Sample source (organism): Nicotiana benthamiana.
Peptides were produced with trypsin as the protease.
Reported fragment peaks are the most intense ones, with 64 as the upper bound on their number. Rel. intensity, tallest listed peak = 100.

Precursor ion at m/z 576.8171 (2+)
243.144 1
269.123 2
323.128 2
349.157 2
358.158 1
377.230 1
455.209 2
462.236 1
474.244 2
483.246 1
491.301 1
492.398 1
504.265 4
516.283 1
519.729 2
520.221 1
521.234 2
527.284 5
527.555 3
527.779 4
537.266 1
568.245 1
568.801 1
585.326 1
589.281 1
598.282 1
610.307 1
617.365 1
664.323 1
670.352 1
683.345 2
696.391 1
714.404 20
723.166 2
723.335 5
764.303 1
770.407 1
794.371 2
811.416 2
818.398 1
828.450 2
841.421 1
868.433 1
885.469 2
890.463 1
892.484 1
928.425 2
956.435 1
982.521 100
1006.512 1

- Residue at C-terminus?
  K = lysine.

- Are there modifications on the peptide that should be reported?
  Nope.

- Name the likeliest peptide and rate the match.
  VAPGNPIEDLK [99%]

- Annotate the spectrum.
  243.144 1 n/a
269.123 2 int(PGN)
323.128 2 n/a
349.157 2 n/a
358.158 1 n/a
377.230 1 n/a
455.209 2 n/a
462.236 1 n/a
474.244 2 n/a
483.246 1 y9-NH3++
491.301 1 n/a
492.398 1 n/a
504.265 4 y4
516.283 1 n/a
519.729 2 n/a
520.221 1 n/a
521.234 2 n/a
527.284 5 y10++
527.555 3 n/a
527.779 4 n/a
537.266 1 n/a
568.245 1 n/a
568.801 1 n/a
585.326 1 n/a
589.281 1 n/a
598.282 1 n/a
610.307 1 n/a
617.365 1 n/a
664.323 1 n/a
670.352 1 n/a
683.345 2 n/a
696.391 1 y6-H2O
714.404 20 y6
723.166 2 n/a
723.335 5 n/a
764.303 1 n/a
770.407 1 n/a
794.371 2 n/a
811.416 2 y7-NH3
818.398 1 n/a
828.450 2 y7
841.421 1 n/a
868.433 1 y8-NH3
885.469 2 y8
890.463 1 n/a
892.484 1 n/a
928.425 2 n/a
956.435 1 n/a
982.521 100 y9
1006.512 1 b10

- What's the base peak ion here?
  m/z 982.521 is y9: the last 9 residues (PGNPIEDLK), charge 1+.

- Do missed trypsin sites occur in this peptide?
  None.

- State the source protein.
  Geranylgeranyl diphosphate reductase, chloroplastic (CHLP, Q9ZS34, Nicotiana tabacum), residues 430 to 440; number of other genes with the same peptide: 4.